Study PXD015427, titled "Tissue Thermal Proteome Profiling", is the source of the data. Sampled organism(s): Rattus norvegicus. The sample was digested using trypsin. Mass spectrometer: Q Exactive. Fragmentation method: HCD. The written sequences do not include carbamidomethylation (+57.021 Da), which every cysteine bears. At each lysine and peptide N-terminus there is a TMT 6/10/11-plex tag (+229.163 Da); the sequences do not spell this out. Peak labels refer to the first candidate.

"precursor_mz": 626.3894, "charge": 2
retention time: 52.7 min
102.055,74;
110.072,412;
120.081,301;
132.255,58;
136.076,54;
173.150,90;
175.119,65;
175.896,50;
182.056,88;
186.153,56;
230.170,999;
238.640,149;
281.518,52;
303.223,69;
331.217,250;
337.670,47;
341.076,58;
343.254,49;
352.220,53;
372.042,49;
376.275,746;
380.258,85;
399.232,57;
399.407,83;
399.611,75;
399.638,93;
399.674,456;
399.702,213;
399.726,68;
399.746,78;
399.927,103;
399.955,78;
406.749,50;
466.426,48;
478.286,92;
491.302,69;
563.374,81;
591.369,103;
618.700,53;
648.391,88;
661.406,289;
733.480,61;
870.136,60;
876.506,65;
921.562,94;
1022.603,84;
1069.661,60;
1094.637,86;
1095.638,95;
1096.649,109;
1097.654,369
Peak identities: 376.275 (y1 +K), 491.302 (y2 +D), 661.406 (y4 +GL), 921.562 (y6 +FI), 331.217 (b1 +T), 478.286 (b2 +F), 591.369 (b3 +I), 648.391 (b4 +G), 876.506 (b6 +LD), 303.223 (a1), 563.374 (a3), 120.081 (F immonium), 230.170 (whole tag)
Peptide call: TFIGLDK
Conf.: probable, 90%
Alternative assignments: TFLGLDK, unlikely, 10%
Theoretical neutral mass: 1250.7640 Da; Mass error: +0.2 ppm; Cleavages seen: 6 of 6; Residues whose order the peaks leave open: none